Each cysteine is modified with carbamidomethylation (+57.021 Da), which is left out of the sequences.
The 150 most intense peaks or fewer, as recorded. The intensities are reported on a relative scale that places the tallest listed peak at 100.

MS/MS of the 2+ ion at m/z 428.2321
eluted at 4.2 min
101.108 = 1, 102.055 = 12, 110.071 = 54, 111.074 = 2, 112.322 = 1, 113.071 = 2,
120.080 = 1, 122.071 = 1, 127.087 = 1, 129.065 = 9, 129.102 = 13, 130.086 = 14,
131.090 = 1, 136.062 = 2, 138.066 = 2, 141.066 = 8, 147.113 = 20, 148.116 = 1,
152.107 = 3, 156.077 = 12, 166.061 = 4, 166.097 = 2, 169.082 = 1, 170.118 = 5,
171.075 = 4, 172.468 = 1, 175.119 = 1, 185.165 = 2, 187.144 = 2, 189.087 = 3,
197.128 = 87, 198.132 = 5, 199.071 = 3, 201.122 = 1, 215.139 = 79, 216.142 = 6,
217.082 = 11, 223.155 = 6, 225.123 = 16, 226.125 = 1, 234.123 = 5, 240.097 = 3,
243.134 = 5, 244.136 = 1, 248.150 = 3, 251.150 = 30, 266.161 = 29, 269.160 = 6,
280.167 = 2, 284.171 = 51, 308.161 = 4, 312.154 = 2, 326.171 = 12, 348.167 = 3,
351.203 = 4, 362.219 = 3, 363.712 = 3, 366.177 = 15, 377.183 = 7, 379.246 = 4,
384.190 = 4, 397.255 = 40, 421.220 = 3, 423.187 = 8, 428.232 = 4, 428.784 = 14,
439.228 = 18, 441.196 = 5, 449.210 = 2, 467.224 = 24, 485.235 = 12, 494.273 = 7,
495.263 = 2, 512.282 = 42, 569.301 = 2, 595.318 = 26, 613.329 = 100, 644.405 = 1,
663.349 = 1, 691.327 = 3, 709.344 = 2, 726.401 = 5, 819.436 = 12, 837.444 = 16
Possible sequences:
* ELTDLHK (99%)
Modifications: none
Molecular formula: C37H62N10O13
Cleavages seen: 6 of 6
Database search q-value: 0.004
Observed mass: 854.450 Da
Order not shown by the fragments: none
Marked peaks:
y1 147.113
y2 284.171
y3 397.255
y4 512.282
y5 613.329
y6(2+) 363.712
b2 243.134
b6 709.344
y1-H2O 129.102
y1-NH3 130.086
y2-H2O 266.161
y3-H2O 379.246
y4-H2O 494.273
y5-H2O 595.318
b2-H2O 225.123
b3-H2O 326.171
b4-H2O 441.196
a1 102.055
a2 215.139
precursor(2+) 428.232
internal TD-CO 189.087
internal TD-H2O 199.071
internal TD 217.082
internal LH-CO 223.155
internal LH 251.150
internal DLH 366.177
internal TDLH 467.224
imm. K 101.108
imm. H 110.071
imm. H M+1 111.074
y1-NH3 M+1 131.090
y1 M+1 148.116
a2 M+1 216.142
b2-H2O M+1 226.125
b2 M+1 244.136

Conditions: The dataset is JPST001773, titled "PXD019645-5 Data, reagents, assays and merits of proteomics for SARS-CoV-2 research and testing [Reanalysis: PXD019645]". Protease used: trypsin. Instrument = Orbitrap Fusion Lumos.